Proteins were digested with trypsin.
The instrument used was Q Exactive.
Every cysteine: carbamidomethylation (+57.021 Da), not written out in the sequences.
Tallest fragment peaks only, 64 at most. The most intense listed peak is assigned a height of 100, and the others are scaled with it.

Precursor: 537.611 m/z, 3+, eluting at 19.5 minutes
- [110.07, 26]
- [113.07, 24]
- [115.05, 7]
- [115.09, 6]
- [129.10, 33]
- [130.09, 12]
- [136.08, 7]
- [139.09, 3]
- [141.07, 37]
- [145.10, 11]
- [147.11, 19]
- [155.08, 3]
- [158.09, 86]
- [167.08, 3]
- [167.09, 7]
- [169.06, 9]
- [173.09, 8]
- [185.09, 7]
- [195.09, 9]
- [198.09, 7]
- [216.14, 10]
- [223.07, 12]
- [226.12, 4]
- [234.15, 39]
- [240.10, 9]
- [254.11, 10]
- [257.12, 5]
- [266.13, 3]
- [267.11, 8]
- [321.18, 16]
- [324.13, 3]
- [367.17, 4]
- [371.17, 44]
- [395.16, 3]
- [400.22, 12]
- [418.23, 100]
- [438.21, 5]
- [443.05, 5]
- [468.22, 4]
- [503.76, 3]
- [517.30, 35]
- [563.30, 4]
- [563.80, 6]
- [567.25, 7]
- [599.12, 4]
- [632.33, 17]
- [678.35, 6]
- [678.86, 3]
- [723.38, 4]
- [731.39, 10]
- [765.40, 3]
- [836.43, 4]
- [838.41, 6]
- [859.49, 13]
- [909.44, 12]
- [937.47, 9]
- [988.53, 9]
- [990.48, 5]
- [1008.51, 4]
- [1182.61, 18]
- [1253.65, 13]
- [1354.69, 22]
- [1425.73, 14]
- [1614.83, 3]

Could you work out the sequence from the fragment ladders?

The precursor at m/z 537.611 with charge 3+ has a neutral mass of 1609.811 Da.

y series, C-terminal residue first, counted from water plus a proton (19.018):
y1 147.11: +128.09 = K
y2 234.15: +87.04 = S
y3 321.18: +87.03 = S
y4 418.23: +97.05 = P
y5 517.30: +99.07 = V
y6 632.33: +115.03 = D
y7 731.39: +99.06 = V
y8 859.49: +128.10 = K
y9 988.53: +129.04 = E
y11 1182.61: +194.08 = a gap consistent with G + H
y12 1253.65: +71.04 = A
y13 1354.69: +101.04 = T
y14 1425.73: +71.04 = A
Delta (MH+ - last y): 185.09 = a gap consistent with A + N, or G + Q

These singly charged ions give only part of the sequence: [185.09 Da]ATA[194.08 Da]EKVDVPSSK.

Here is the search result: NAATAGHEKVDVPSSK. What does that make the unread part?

NA accounts for the 185.09 gap (calc. 185.080).
GH accounts for the 194.08 gap (calc. 194.080).
Peptide mass: 1609.806 Da (calculated).

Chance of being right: 99%
Marked peaks:
m/z 110.07: H immonium
m/z 129.10: y1-H2O
m/z 130.09: y1-NH3
m/z 145.10: internal AT-CO
m/z 147.11: y1
m/z 155.08: internal AT-H2O
m/z 158.09: a2
m/z 167.08: internal PS-H2O
m/z 167.09: internal GH-CO
m/z 169.06: b2-NH3
m/z 173.09: internal AT
m/z 185.09: internal PS
m/z 195.09: internal GH
m/z 216.14: y2-H2O
m/z 234.15: y2
m/z 240.10: b3-NH3
m/z 257.12: b3
m/z 266.13: internal AGH
m/z 267.11: internal HE
m/z 321.18: y3
m/z 324.13: internal GHE
m/z 367.17: internal TAGH
m/z 395.16: internal AGHE
m/z 400.22: y4-H2O
m/z 418.23: y4
m/z 468.22: b6-H2O
m/z 517.30: y5
m/z 563.30: y10 2+
m/z 632.33: y6
m/z 731.39: y7
m/z 859.49: y8
m/z 988.53: y9
m/z 1182.61: y11
m/z 1253.65: y12
m/z 1354.69: y13
m/z 1425.73: y14